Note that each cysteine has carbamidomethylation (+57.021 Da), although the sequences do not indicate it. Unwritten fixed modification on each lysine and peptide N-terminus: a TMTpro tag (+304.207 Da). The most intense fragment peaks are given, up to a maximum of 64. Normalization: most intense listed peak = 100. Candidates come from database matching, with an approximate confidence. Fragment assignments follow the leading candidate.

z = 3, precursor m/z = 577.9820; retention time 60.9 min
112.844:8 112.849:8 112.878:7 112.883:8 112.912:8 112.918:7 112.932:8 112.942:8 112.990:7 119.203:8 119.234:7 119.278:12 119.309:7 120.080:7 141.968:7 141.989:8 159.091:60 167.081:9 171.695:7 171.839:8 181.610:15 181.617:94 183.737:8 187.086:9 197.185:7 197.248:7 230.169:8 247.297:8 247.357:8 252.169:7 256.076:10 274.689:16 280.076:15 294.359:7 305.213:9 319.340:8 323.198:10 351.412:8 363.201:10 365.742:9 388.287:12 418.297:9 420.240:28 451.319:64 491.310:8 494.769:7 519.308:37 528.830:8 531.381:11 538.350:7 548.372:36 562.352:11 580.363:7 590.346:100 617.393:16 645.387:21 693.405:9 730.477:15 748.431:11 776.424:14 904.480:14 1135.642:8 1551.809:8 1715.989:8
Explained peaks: 159.091 -> imm W; 274.689 -> y2++; 305.213 -> whole tag; 365.742 -> y4-H3PO4++; 420.240 -> b1; 451.319 -> y1; 491.310 -> a2; 519.308 -> b2; 548.372 -> y2; 562.352 -> a3; 590.346 -> b3; 617.393 -> y3-H3PO4; 730.477 -> y4-H3PO4; 748.431 -> a4; 776.424 -> b4; 904.480 -> b5
Candidate sequences:
- DVAWQIS[Phospho]PK: 99%
Modifications: phosphorylation on S7 | From protein: Protein prune homolog 2 (PRUNE2, Q8WUY3) | Neutral mass: 1730.924 Da | Specificity: one end was not made by the enzyme

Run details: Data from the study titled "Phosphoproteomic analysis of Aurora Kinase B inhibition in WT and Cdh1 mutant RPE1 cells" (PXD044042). The sample under study is from Homo sapiens. Sample conditions: strain: RPE1; material: cells; tmt mix: wild type and Cdh1 mutant, barasertib and untreated. Cleaved with trypsin. Acquired on Orbitrap Eclipse with HCD.